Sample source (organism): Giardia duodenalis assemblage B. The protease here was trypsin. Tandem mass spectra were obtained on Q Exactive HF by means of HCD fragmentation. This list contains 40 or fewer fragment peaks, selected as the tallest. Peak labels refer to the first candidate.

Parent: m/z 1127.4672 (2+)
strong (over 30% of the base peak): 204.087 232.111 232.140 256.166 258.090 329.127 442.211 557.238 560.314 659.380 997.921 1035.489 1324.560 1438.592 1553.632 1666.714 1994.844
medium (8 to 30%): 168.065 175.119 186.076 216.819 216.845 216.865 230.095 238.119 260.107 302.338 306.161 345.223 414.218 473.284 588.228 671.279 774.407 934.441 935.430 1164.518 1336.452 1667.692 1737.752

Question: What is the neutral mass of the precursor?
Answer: 2252.920 Da, i.e. (m/z − 1.00728) × 2.

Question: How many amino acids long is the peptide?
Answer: 19 amino acid residues.

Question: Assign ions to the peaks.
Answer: y1 +R = 175.119, y2 +G = 232.140, y3 +L = 345.223, y4 +Q = 473.284, y5 +S = 560.314, y6 +V = 659.380, y7 +D = 774.407, y8 +C[Carbamidomethyl] = 934.441, y9 +T = 1035.489, y11 +C[Carbamidomethyl]E = 1324.560, y12 +N = 1438.592, y13 +D = 1553.632, y14 +I = 1666.714, y15 +A = 1737.752, y17 +PC[Carbamidomethyl] = 1994.844, y17++ = 997.921, b2 +C[Carbamidomethyl]V = 260.107, b5 +PC[Carbamidomethyl]A = 588.228, a2 = 232.111, int. PC[Carbamidomethyl]-CO = 230.095, int. PC[Carbamidomethyl] = 258.090, int. PC[Carbamidomethyl]A = 329.127, int. PC[Carbamidomethyl]AI = 442.211, int. PC[Carbamidomethyl]AID = 557.238, int. PC[Carbamidomethyl]AIDN = 671.279

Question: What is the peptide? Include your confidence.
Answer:
1. C[Carbamidomethyl]VPC[Carbamidomethyl]AIDNC[Carbamidomethyl]ETC[Carbamidomethyl]DVSQLGR 99%

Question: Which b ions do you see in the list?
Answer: b2 and b5.

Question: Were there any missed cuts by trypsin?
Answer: Missed cleavages: none.

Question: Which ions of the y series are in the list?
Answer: y1, y2, y3, y4, y5, y6, y7, y8, y9, y11, y12, y13, y14, y15 and y17.

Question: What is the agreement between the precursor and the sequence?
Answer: The mass error is -3.7 ppm, as the calculated m/z is 1127.4714.